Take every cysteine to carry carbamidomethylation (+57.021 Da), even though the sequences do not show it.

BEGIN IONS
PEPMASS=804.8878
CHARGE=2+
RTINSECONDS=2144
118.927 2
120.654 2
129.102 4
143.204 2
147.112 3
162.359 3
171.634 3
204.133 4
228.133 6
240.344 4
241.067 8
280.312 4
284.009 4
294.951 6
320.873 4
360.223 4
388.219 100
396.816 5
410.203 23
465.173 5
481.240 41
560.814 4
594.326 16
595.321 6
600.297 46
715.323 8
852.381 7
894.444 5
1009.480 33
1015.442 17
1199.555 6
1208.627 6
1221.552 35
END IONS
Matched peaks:
ion	m/z
y1 +K	147.112
y2 +G	204.133
y4 +PS	388.219
y6 +PD	600.297
y7 +D	715.323
y8 +H	852.381
y9 +Y	1015.442
y11 +AL	1199.555
b4	410.203
b5 +A	481.240
b6 +L	594.326
b8 +YH	894.444
b9 +D	1009.480
b11 +PD	1221.552
y1-H2O	129.102
internal-VQ	228.133
internal-HDPD	465.173
Proposed peptide: (pyro)-QAVQALYHDPDPSGK
ID confidence: secure, 99%
Also possible: none close
Elemental formula: C71H105N19O24 | Theoretical neutral mass: 1607.7580 Da | Explained intensity: 84% | Backbone bonds with an ion: 9 of 14 | From protein: Transportin-3 (TNPO3, Q9Y5L0) | Position in protein: 13-27 | Observed mass: 1607.761 Da

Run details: Organism(s): Homo sapiens. Fragmentation method: HCD.